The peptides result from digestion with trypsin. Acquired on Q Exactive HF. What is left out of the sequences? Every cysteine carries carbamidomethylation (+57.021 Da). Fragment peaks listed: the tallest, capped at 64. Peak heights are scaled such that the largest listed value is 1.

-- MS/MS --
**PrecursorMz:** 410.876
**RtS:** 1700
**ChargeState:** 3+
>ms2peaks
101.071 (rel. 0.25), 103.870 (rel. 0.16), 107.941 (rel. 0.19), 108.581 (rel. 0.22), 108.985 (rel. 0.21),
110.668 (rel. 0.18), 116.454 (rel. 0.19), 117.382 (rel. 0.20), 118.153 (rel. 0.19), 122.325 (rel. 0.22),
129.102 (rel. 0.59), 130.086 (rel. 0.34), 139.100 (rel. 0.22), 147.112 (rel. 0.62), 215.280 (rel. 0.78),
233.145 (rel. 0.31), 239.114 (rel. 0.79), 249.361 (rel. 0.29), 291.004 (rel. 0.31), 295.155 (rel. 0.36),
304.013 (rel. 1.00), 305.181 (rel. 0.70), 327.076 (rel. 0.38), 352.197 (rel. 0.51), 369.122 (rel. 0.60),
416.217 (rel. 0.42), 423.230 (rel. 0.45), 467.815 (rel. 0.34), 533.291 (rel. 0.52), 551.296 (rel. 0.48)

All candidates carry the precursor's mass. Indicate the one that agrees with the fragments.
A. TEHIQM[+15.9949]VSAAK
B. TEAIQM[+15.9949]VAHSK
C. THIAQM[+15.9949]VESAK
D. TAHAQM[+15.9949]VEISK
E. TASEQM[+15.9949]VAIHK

C. Matched b and y ion counts: 1 for A, 1 for B, 7 for C, 1 for D and 1 for E.

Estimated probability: 0.99
Assigned peaks: [(147.112, "y1"), (305.181, "y3"), (533.291, "y5"), (239.114, "b2"), (352.197, "b3"), (423.230, "b4"), (551.296, "b5"), (129.102, "y1-H2O"), (130.086, "y1-NH3"), (416.217, "y4-H2O"), (101.071, "Imm-Q")]